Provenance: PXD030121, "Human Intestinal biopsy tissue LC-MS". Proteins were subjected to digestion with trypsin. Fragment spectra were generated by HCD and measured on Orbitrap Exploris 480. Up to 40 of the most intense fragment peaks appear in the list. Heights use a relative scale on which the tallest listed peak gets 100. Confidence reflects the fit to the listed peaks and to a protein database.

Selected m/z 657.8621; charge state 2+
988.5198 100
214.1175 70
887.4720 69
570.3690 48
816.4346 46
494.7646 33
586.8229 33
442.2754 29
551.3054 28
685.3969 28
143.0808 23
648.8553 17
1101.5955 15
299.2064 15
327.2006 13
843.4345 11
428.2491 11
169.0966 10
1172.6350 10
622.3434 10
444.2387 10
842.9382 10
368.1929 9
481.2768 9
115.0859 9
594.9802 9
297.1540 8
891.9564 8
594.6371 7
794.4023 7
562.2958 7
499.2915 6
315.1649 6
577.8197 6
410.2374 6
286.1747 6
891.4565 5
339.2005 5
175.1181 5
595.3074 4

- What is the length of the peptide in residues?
  13 residues long.

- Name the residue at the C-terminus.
  Arginine, written R.

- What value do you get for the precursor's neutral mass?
  Computed: 1313.710 Da. Method: (m/z − 1.00728) × 2.

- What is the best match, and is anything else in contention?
  AAALTAMDKPLGR
Confidence: 99%
Other possibilities: none close

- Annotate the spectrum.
  * 175.1181 = y1+
* 442.2754 = y4+
* 570.3690 = y5+
* 685.3969 = y6+
* 816.4346 = y7+
* 887.4720 = y8+
* 444.2387 = y8++
* 988.5198 = y9+
* 494.7646 = y9++
* 1101.5955 = y10+
* 551.3054 = y10++
* 1172.6350 = y11+
* 586.8229 = y11++
* 622.3434 = y12++
* 143.0808 = b2+
* 214.1175 = b3+
* 327.2006 = b4+
* 428.2491 = b5+
* 577.8197 = y11-H2O++
* 410.2374 = b5-H2O+
* 481.2768 = b6-H2O+
* 562.2958 = b12-NH3++
* 115.0859 = a2+
* 299.2064 = a4+
* 648.8553 = precursor-H2O++
* 286.1747 = ALT internal

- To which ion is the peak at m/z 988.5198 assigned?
  At m/z 988.5198: y9+, corresponding to the last 9 residues (TAMDKPLGR), charge 1+.

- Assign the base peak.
  You are looking at y9+ at m/z 988.5198, which corresponds to the last 9 residues (TAMDKPLGR), charge 1+.

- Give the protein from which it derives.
  Thymidine phosphorylase (TYMP, P19971), residues 267 to 279.

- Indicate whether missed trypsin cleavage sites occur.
  It has none.